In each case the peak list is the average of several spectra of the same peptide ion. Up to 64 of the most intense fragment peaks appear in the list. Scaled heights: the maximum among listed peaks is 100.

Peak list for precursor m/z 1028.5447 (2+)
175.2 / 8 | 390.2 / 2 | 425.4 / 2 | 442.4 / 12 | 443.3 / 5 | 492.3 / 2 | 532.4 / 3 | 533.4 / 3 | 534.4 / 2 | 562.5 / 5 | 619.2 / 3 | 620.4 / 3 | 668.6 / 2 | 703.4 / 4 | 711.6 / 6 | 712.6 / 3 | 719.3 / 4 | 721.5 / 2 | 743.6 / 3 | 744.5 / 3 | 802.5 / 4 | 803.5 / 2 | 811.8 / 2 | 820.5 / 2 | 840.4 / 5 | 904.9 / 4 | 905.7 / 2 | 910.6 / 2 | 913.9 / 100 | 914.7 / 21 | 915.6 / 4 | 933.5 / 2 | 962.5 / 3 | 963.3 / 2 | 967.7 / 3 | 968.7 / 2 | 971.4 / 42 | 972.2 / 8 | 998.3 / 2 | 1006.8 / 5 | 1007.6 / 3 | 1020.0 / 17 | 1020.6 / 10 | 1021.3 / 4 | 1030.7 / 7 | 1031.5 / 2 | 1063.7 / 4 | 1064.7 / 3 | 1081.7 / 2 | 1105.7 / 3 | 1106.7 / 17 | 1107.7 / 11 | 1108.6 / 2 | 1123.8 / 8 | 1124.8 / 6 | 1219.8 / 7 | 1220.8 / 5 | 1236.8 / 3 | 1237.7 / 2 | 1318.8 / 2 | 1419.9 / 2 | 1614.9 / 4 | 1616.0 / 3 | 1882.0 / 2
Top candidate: DDFGGQTVLPVSELRPGIR
Chance of being right: 0.99
Other possibilities: none
Modifications: none
Elemental formula: C90H146N26O29
Calculated mass: 2055.0749 Da
Bond coverage: 12 of 18
Order not shown by the fragments: F3-G4, V11-E13, L14-R15, P16-I18
Marked peaks: y1+ at 175.2, y4+ at 442.4, y6+ at 711.6, y10+ at 1123.8, y10++ at 562.5, y11+ at 1236.8, y11++ at 619.2, y15++ at 811.8, y17++ at 913.9, y18++ at 971.4, b5+ at 492.3, b6+ at 620.4, b7+ at 721.5, b8+ at 820.5, b9+ at 933.5, b10+ at 1030.7, b15+ at 1614.9, b18+ at 1882.0, y4-NH3+ at 425.4, y8-NH3+ at 910.6, y10-H2O+ at 1105.7, y10-NH3+ at 1106.7, y11-NH3+ at 1219.8, y12-NH3+ at 1318.8, y13-NH3+ at 1419.9, b7-H2O+ at 703.4, b8-H2O+ at 802.5, parent-H2O++ at 1020.0, y4+ iso1 at 443.3, y6+ iso1 at 712.6, y10-NH3+ iso1 at 1107.7, y10+ iso1 at 1124.8, y11-NH3+ iso1 at 1220.8, y11+ iso1 at 1237.7, b15+ iso1 at 1616.0

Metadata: Sampled organism(s): Zea mays. Fragment ions were generated by HCD. MS2 resolution: low (0.5 m/z tolerance).